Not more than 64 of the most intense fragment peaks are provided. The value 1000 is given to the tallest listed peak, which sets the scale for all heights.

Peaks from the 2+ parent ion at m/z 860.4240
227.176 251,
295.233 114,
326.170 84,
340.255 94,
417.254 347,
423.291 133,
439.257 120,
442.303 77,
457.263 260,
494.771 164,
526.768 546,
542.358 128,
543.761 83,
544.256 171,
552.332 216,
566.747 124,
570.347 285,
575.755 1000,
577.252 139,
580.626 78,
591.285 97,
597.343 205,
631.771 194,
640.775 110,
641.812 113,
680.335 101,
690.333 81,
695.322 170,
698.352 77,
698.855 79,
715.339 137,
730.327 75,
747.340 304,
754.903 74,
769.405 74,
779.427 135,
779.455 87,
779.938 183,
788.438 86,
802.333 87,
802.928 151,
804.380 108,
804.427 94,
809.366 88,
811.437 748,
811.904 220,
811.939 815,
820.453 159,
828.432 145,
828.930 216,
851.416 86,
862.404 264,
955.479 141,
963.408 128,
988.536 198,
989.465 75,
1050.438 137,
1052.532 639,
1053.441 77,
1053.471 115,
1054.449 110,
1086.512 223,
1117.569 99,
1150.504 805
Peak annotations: 417.254 (y3 +KNR), 695.322 (y5 +PT[Phospho]), 809.366 (y6 +N), 1053.441 (y8 +PM[Oxidation]), 1150.504 (y9 +P), 575.755 (y9 2+), 747.340 (y12 2+ +LTE), 227.176 (b2 +IL), 340.255 (b3 +L), 570.347 (b5 +TE), 597.343 (y5-H3PO4), 955.479 (y8-H3PO4), 1052.532 (y9-H3PO4), 1086.512 (y9-CH4SO), 526.768 (y9-H3PO4 2+), 566.747 (y9-H2O 2+), 591.285 (y10-H3PO4 2+), 631.771 (y10-NH3 2+), 641.812 (y11-H3PO4 2+), 698.352 (y12-H3PO4 2+), 715.339 (y12-CH4SO 2+), 754.903 (y13-H3PO4 2+), 423.291 (b4-H2O), 552.332 (b5-H2O), 811.437 (p-H3PO4 2+), 851.416 (p-H2O 2+), 457.263 (int. LLTE), 698.855 (y12-H3PO4 2+ M+1), 811.939 (p-H3PO4 2+ M+1)
Rank 1: ILLTEPPM[Oxidation]NPT[Phospho]KNR
Match confidence: 99%
Calculated mass: 1718.8427 Da
Matched intensity: 65%
Bond coverage: 7 of 13
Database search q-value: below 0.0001
Protein match: Actin-related protein 2 (ACTR2, P61160)
Neutral mass: 1718.833 Da

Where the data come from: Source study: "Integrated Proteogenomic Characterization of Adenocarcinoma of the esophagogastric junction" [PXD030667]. The origin of the sample is Homo sapiens. The enzyme used for digestion was trypsin. The instrument was autoflex.